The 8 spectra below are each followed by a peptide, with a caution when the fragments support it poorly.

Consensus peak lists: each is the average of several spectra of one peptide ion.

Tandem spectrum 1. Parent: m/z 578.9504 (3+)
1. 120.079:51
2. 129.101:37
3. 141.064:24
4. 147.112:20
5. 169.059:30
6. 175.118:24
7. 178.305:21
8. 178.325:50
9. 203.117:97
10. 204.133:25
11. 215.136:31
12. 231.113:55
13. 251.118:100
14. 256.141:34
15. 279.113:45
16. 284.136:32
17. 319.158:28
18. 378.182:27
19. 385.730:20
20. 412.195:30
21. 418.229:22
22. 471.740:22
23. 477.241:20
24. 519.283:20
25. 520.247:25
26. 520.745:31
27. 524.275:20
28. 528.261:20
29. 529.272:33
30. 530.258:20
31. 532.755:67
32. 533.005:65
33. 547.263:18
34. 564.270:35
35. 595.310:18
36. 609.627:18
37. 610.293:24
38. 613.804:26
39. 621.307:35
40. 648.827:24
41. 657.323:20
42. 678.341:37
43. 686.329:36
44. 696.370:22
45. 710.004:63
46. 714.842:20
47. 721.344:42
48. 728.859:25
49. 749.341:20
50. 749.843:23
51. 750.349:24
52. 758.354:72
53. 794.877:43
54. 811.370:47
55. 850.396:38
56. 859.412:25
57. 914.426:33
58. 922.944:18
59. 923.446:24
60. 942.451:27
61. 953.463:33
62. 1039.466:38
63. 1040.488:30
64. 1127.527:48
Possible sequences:
1. LPAGGQATPMTYEVN[+0.9840]GK (0.99)
Protein match: Quinoprotein glucose dehydrogenase (gcd, P15877)
Marked peaks: 811.370 (y7) | 1039.466 (y9) | 678.341 (b8-H2O) | 129.101 (y1-H2O) | 529.272 (y5-H2O) | 520.745 (y9^2+i) | 319.158 (y3) | 942.451 (y8) | 520.247 (y9^2) | 204.133 (y2) | 418.229 (y4) | 696.370 (b8) | 147.112 (y1) | 530.258 (y5-NH3) | 524.275 (b6) | 547.263 (y5) | 595.310 (b7)

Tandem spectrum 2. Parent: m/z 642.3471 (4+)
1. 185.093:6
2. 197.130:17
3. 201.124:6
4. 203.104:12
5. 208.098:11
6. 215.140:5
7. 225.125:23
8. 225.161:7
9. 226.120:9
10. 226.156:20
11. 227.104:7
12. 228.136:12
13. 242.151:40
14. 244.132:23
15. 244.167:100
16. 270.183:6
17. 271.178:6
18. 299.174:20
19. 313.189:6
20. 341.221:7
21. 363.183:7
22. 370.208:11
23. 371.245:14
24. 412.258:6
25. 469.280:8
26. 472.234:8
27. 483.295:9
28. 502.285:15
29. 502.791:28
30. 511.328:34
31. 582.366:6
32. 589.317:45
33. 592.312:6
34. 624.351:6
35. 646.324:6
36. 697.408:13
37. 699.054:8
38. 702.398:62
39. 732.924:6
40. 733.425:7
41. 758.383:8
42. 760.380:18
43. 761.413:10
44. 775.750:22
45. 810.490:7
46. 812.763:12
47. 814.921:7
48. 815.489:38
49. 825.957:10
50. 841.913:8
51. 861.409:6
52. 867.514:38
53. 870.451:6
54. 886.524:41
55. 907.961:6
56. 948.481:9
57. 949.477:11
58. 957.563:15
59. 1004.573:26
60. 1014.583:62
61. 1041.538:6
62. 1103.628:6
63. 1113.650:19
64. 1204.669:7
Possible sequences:
1. LQTETTNKADFLTVHGLWPGLPK (0.99)
Protein match: Ribonuclease I (rna, P21338)
Marked peaks: 244.167 (y2) | 242.151 (b2) | 867.514 (y8) | 511.328 (y5) | 502.791 (y9^2) | 1004.573 (y9) | 225.125 (b2-NH3) | 775.750 (y21^3) | 226.156 (y2-H2O) | 697.408 (y6) | 825.957 (y15^2) | 699.054 (y19^3) | 810.490 (y7) | 733.425 (y13^2+i) | 732.924 (y13^2)

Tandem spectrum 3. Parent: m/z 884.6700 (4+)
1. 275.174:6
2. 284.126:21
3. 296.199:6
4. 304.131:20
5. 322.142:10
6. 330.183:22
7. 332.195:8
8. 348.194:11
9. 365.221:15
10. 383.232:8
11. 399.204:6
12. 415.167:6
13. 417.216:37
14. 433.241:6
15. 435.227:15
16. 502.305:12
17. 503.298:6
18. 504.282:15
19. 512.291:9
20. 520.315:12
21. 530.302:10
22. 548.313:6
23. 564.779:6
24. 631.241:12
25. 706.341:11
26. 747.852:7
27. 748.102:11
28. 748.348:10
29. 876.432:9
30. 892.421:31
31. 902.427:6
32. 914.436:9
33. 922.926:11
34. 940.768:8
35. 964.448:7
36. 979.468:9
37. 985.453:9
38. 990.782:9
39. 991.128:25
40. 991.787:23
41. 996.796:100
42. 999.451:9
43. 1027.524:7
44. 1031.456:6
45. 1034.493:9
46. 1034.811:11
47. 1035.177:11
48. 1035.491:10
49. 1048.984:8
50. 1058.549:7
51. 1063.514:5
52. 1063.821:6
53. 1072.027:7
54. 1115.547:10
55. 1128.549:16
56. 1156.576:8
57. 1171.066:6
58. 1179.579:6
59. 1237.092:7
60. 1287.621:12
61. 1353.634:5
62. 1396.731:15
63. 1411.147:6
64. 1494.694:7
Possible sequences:
1. LSFSLPADMTDQSGKLGTQANNMHVWSDATGQK (0.99)
Protein match: Inner membrane lipoprotein DcrB (dcrB, P0AEE1)
Marked peaks: 996.796 (y28^3) | 417.216 (b4-H2O) | 892.421 (y8) | 330.183 (b3-H2O) | 284.126 (int PAD) | 304.131 (int SFS-H2O) | 1128.549 (y10) | 435.227 (b4) | 504.282 (y5) | 520.315 (a5) | 1287.621 (y24^2) | 631.241 (int PADMTD) | 348.194 (b3) | 1034.811 (y29^3+i) | 706.341 (y7) | 922.926 (y17^2) | 530.302 (b5-H2O) | 322.142 (int SFS) | 1115.547 (y21^2) | 979.468 (y18^2) | 1034.493 (y29^3) | 332.195 (y3) | 940.768 (y26^3) | 1237.092 (y23^2) | 964.448 (y27^3) | 1072.027 (y20^2) | 1494.694 (y28^2) | 1171.066 (y22-NH3^2) | 1179.579 (y22^2) | 564.779 (y10^2) | 902.427 (y25^3) | 548.313 (b5) | 433.241 (y4) | 275.174 (y2) | 415.167 (int PADM) | 1063.514 (b10)

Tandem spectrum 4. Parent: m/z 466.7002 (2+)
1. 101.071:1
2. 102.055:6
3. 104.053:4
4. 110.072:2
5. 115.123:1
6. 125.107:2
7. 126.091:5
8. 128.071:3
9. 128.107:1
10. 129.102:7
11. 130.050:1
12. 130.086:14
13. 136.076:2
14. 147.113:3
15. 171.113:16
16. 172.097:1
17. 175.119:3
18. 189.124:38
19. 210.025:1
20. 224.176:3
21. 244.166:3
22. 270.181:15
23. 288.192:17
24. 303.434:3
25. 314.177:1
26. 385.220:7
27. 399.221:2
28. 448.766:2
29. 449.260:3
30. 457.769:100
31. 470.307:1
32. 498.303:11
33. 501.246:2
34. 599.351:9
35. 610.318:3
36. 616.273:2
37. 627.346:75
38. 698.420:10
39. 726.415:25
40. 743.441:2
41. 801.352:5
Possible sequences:
1. MGQDYYR (0.90)
Marked peaks: 801.352 (y6) | 104.053 (immonium M) | 175.119 (y1) | 616.273 (y4) | 136.076 (immonium Y) | 501.246 (y3) | 101.071 (immonium Q)

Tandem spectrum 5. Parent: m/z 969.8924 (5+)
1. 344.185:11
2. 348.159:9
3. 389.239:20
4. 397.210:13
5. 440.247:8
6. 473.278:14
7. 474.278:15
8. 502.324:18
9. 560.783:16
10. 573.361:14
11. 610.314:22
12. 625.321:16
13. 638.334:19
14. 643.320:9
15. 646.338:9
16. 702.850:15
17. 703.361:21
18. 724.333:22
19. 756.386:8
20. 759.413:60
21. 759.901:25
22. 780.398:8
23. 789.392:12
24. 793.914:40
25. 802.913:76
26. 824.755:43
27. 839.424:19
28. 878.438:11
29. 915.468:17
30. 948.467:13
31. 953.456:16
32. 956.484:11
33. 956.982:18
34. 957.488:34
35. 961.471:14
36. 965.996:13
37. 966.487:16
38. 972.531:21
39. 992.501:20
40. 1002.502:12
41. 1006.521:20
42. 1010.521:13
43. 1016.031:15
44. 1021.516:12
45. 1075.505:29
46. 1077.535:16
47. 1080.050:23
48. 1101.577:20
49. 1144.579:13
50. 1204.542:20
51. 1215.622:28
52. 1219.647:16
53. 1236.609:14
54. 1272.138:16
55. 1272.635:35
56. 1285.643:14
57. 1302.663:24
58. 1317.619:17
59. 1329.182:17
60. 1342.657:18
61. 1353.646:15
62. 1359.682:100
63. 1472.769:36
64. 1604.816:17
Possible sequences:
1. LQEHFTVHQVANLSPQTVEQNAAIFAEAEGLLGSNENVDAALLEK (0.90)
Marked peaks: 1359.682 (y13) | 802.913 (b14^2) | 759.413 (y7) | 824.755 (b22^3) | 793.914 (b14-H2O^2) | 1472.769 (y14) | 1272.635 (b11-H2O) | 957.488 (b17-NH3^2) | 1215.622 (y11) | 1302.663 (y12) | 1080.050 (b19^2) | 610.314 (b10^2) | 703.361 (b12^2+i) | 972.531 (y9) | 1006.521 (b18-H2O^2) | 1101.577 (y10) | 389.239 (y3) | 992.501 (b8) | 956.982 (b17-H2O^2) | 1342.657 (y13-NH3) | 502.324 (y4) | 1604.816 (b14) | 915.468 (b16^2) | 966.487 (p-NH3^5) | 560.783 (b9^2) | 1219.647 (b10) | 1272.138 (b23^2) | 702.850 (b12^2) | 1236.609 (b22^2) | 1285.643 (y12-NH3) | 573.361 (y5) | 965.996 (b17^2) | 348.159 (int FAE) | 643.320 (y12-NH3^2)

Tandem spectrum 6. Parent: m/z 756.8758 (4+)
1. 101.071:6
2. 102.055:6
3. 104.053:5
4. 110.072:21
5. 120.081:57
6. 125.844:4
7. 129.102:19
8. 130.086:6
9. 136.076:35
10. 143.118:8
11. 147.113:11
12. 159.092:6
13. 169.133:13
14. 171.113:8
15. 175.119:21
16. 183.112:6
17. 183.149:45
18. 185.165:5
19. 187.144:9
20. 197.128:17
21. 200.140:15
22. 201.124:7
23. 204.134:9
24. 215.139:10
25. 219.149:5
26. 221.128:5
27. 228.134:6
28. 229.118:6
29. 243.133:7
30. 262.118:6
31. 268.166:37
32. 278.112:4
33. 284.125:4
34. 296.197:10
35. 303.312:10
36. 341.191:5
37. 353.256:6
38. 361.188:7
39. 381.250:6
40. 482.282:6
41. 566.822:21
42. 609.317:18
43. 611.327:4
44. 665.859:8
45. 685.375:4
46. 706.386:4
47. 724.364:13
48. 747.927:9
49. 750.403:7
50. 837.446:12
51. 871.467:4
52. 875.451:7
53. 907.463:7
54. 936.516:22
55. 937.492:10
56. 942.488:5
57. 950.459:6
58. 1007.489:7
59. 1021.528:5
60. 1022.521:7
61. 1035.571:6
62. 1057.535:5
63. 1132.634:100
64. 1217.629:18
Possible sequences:
1. LTFGMLYN[+0.9840]YTENFVLPLSHDEVVHGK (0.50)
2. LTFGMLYNYTEN[+0.9840]FVLPLSHDEVVHGK (0.40)
Localization is not certain.
Marked peaks, assuming the first: 120.081 (immonium F) | 136.076 (immonium Y) | 110.072 (immonium H) | 129.102 (y1-H2O) | 609.317 (y11^2) | 1217.629 (y11) | 197.128 (b2-H2O) | 147.113 (y1) | 215.139 (b2) | 187.144 (a2) | 204.134 (y2) | 665.859 (y12^2) | 361.188 (int NFV) | 1007.489 (y9) | 102.055 (immonium E) | 130.086 (y1-NH3) | 104.053 (immonium M) | 341.191 (y3) | 706.386 (y13-H2O^2)

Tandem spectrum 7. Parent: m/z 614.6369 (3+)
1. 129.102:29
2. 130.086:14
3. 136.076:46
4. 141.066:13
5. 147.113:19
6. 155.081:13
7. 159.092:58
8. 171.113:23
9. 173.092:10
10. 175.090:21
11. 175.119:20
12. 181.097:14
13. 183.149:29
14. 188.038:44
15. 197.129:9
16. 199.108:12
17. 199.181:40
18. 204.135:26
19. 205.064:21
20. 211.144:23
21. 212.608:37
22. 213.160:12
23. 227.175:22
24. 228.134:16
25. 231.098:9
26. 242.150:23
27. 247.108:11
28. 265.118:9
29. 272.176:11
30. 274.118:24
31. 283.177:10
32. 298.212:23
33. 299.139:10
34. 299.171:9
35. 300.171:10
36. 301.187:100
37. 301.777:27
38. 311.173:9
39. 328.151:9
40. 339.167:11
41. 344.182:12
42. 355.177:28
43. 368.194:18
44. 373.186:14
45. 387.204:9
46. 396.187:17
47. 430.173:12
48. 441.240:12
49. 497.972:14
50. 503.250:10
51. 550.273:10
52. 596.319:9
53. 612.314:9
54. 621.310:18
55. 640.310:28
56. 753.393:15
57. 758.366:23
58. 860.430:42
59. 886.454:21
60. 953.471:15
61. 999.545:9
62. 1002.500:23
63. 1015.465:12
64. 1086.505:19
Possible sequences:
1. MAPTELLAEQHANNFR (0.90)
Protein match: ATP-dependent DNA helicase RecG (recG, P24230)
Marked peaks: 758.366 (y6) | 175.090 (a2) | 175.119 (y1) | 1086.505 (y9) | 621.310 (y5) | 1015.465 (y8) | 550.273 (y4)

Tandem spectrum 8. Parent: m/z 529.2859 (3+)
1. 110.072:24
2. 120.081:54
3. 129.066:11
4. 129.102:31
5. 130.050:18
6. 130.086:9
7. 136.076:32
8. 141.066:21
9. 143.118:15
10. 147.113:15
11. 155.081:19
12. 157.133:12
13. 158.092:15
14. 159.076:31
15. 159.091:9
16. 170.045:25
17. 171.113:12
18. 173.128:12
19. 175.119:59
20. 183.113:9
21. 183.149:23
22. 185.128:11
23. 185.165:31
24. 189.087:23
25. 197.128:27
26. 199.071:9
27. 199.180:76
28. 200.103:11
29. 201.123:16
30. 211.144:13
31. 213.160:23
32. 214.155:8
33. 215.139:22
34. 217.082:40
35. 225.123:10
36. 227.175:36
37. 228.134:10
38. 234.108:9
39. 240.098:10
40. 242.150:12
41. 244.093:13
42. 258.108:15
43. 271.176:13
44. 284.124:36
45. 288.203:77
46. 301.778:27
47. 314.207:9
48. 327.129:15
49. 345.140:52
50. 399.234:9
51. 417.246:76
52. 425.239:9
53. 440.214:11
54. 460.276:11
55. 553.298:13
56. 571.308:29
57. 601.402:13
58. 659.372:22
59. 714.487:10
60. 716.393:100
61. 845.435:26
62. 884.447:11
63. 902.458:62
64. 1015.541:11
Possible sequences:
1. LLSEQLGEGEIELR (0.99)
Protein match: Probable ketoamine kinase YniA (yniA, P77739)
Marked peaks: 716.393 (y6) | 288.203 (y2) | 199.180 (a2) | 417.246 (y3) | 902.458 (y8) | 175.119 (y1) | 345.140 (int SEQ) | 217.082 (int SE) | 227.175 (b2) | 571.308 (b5) | 845.435 (y7) | 189.087 (int SE-CO) | 659.372 (y5) | 201.123 (int LS) | 258.108 (int EQ) | 158.092 (y1-NH3) | 143.118 (int LG-CO) | 327.129 (int SEQ-H2O) | 553.298 (b5-H2O) | 271.176 (y2-NH3) | 244.093 (int GEG) | 242.150 (int QL) | 171.113 (int LG) | 173.128 (int LS-CO) | 1015.541 (y9) | 884.447 (y8-H2O) | 240.098 (int EQ-H2O) | 425.239 (b4-H2O) | 199.071 (int SE-H2O) | 314.207 (b3) | 183.113 (int LS-H2O) | 399.234 (y3-H2O) | 214.155 (int QL-CO)

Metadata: The sample was obtained from Escherichia coli. Fragmentation type: HCD.